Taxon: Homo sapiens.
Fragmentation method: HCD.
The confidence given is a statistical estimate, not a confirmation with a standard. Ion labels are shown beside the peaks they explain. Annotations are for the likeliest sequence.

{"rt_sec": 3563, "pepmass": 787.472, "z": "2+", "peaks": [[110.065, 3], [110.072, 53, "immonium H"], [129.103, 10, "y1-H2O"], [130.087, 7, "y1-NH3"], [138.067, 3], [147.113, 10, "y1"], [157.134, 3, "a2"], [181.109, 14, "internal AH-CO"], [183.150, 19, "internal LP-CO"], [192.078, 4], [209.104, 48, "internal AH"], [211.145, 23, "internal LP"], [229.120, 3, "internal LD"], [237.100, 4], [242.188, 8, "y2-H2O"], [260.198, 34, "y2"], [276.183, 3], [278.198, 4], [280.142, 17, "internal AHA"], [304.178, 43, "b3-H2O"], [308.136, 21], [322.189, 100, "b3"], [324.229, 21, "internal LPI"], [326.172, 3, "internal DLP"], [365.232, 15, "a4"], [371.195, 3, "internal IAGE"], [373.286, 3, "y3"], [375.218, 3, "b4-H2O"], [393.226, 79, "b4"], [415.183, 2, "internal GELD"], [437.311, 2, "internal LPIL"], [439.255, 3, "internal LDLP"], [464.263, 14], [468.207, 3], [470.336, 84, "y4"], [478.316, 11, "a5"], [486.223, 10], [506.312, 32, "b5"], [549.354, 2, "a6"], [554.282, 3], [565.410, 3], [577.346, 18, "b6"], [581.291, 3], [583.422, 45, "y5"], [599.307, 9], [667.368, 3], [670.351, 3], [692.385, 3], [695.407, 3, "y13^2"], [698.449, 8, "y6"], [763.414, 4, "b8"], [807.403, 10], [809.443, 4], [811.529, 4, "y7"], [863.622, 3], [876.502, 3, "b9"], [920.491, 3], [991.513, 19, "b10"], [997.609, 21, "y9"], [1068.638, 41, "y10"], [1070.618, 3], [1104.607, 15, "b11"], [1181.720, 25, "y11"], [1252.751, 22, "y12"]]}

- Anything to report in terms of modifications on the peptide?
  No modification to report.

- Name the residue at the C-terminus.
  It is lysine (K).

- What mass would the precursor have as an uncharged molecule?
  (m/z − 1.00728) × 2 = 1572.929 Da.

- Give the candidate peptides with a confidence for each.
  1. LAHAIAGELDLPILK (confidence 0.99)

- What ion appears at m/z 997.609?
  The ion y9 accounts for m/z 997.609: the last 9 residues (GELDLPILK), charge 1+.

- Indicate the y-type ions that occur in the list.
  y1, y2, y3, y4, y5, y6, y7, y9, y10, y11, y12 and y13.